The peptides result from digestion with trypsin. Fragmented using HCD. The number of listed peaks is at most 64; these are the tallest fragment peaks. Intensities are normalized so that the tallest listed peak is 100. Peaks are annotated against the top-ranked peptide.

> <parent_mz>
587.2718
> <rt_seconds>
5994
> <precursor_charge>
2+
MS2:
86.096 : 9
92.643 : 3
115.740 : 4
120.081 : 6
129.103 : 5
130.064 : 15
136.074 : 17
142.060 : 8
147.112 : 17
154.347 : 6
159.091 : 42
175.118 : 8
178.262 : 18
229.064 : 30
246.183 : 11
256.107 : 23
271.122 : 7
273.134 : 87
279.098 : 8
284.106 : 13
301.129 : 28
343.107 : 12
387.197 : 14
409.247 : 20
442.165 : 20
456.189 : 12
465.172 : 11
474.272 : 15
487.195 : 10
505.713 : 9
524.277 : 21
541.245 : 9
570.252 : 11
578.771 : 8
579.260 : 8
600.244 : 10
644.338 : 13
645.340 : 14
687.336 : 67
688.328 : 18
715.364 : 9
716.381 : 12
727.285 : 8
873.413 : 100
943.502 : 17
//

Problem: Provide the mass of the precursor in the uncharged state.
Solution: In daltons, 1172.529, from (m/z − 1.00728) × 2.

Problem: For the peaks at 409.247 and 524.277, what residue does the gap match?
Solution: A gap of 115.030 fits aspartate (D), residue mass 115.027.

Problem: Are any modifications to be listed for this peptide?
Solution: No modification to report.

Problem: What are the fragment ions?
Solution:
147.112 → y1 +K
246.183 → y2 +V
409.247 → y3 +Y
524.277 → y4 +D
687.336 → y5 +Y
873.413 → y6 +W
301.129 → b2 +NW
129.103 → y1-H2O
284.106 → b2-NH3
273.134 → a2
279.098 → int(YD)
442.165 → int(YDY)
136.074 → immonium Y
159.091 → immonium W

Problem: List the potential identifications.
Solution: NWWYDYVK (almost certain)

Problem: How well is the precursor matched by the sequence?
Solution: The expected m/z is 587.2718, making the error 0.0 ppm.

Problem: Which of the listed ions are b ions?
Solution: b2.